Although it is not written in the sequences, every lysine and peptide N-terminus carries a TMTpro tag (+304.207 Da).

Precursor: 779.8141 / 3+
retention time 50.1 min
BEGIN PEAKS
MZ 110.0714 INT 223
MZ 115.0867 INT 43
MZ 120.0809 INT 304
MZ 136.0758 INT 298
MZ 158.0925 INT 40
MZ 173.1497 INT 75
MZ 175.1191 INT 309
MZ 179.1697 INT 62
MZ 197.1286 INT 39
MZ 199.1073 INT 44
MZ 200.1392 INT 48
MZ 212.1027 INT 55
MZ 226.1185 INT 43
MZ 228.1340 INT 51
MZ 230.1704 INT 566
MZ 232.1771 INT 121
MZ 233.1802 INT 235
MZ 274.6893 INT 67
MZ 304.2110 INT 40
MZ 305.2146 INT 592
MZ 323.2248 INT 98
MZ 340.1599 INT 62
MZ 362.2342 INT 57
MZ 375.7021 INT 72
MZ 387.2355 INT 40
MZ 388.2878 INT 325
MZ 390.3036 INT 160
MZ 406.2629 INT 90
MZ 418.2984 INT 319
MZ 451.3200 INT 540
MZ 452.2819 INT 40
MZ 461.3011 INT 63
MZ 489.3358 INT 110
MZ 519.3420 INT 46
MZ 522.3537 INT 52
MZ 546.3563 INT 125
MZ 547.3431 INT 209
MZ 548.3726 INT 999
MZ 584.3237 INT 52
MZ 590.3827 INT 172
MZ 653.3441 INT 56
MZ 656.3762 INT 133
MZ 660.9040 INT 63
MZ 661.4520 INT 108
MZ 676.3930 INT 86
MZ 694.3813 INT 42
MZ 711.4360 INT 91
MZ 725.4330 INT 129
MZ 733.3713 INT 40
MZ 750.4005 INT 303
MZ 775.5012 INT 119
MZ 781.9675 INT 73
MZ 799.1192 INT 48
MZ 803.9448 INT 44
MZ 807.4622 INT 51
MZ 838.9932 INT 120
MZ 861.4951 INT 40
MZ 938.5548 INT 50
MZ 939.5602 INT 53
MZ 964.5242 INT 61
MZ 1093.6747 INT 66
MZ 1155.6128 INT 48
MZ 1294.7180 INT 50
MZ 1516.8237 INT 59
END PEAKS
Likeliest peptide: IQKDINELNLPK
Posterior probability: 0.99
Modified residues: only the fixed ones | Monoisotopic mass: 2336.4249 Da | Precursor mass error: -1.9 ppm | Bonds covered: 9 of 11 | Protein: NEDD8-conjugating enzyme Ubc12 (UBE2M, P61081) | Neutral mass: 2336.420 Da | Order taken from the database: K3-D4, I5-N6
Matched peaks: 548.3726: y2, 305.2146: cleaved tag, 451.3200: y1, 418.2984: b1, 547.3431: b4++, 390.3036: a1, 725.4330: b7++, 546.3563: b2, 838.9932: b9++, 775.5012: y4, 661.4520: y3, 676.3930: int QKD, 781.9675: b8++, 274.6893: y2++, 1093.6747: b4, 660.9040: b6++

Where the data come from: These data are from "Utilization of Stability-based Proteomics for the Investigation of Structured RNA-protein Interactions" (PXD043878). The sample was obtained from Homo sapiens. Sample conditions: strain: LNCaP; material: nuclear lysate. The proteins were cleaved with trypsin. The fragmentation method was HCD, and the measurements were made on Orbitrap Exploris 480.